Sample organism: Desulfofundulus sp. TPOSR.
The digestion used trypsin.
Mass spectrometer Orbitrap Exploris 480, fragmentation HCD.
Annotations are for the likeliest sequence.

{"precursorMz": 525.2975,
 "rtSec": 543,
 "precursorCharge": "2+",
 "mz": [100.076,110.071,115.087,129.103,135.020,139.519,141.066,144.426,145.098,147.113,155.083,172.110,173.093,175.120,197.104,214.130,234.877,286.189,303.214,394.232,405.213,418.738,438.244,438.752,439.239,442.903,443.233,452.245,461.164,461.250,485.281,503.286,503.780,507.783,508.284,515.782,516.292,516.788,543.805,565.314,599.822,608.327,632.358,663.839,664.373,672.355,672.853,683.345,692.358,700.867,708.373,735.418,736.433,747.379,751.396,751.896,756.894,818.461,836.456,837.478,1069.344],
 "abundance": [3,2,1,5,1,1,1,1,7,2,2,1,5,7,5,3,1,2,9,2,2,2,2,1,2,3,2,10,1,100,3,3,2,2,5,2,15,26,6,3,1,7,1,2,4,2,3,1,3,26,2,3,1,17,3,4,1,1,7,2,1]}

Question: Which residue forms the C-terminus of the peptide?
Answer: Lysine, K.

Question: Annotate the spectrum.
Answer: [(129.103, "y1-H2O"), (147.113, "y1"), (197.104, "b2-NH3"), (214.130, "b2"), (286.189, "y2-NH3"), (303.214, "y2"), (418.738, "y7++"), (443.233, "b8-H2O++"), (452.245, "b8++"), (485.281, "b5"), (516.292, "precursor-H2O++"), (516.788, "precursor-NH3++"), (565.314, "y4"), (632.358, "b6"), (664.373, "y5"), (735.418, "y6"), (747.379, "b7"), (818.461, "y7-H2O"), (836.456, "y7")]

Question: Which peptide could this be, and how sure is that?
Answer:
1. GRTAVFDRK - very strong

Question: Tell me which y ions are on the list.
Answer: y1, y2, y4, y5, y6 and y7.